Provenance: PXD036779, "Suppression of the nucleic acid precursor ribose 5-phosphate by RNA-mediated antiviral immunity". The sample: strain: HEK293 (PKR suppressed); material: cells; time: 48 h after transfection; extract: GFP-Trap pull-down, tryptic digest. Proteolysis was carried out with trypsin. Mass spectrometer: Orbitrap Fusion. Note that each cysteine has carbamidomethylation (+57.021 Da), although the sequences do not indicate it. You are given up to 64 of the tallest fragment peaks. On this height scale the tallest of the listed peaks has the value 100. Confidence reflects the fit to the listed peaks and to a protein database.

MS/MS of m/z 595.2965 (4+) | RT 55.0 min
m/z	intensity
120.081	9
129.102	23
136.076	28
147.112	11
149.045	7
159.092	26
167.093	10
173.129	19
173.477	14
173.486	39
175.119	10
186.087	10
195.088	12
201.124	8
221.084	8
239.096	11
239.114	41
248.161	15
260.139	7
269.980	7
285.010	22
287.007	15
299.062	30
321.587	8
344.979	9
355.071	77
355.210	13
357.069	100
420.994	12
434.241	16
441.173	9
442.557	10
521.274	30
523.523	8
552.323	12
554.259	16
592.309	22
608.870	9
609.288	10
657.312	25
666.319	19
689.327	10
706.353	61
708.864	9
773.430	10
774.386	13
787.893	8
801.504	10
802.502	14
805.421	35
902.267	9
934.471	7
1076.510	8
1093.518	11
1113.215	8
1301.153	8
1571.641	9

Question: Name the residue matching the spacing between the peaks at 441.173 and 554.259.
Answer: That is a gap of 113.086, so it matches leucine or isoleucine (L/I) (residue mass 113.084).

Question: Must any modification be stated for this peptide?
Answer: Nope.

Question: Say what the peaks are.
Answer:
m/z 147.112: y1
m/z 248.161: y2
m/z 434.241: y3
m/z 521.274: y4
m/z 592.309: y5
m/z 706.353: y6
m/z 805.421: y7
m/z 934.471: y8
m/z 239.114: b2
m/z 441.173: b4
m/z 554.259: b5
m/z 609.288: b11^2
m/z 666.319: b12^2
m/z 129.102: y1-18
m/z 689.327: y6-17
m/z 657.312: b12-18^2
m/z 136.076: imm Y
m/z 159.092: imm W

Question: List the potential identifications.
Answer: THSDLKVGEYSNLEVNASWTK
Conf.: secure

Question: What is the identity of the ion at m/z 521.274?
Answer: The ion at m/z 521.274 is y4, corresponding to the last 4 residues (SWTK), charge 1+.

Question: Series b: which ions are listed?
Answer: b2, b4, b5, b11 and b12.

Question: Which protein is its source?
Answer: Endoribonuclease Dicer (DICER1, Q9UPY3), residues 115 to 135.

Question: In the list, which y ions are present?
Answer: y1, y2, y3, y4, y5, y6, y7 and y8.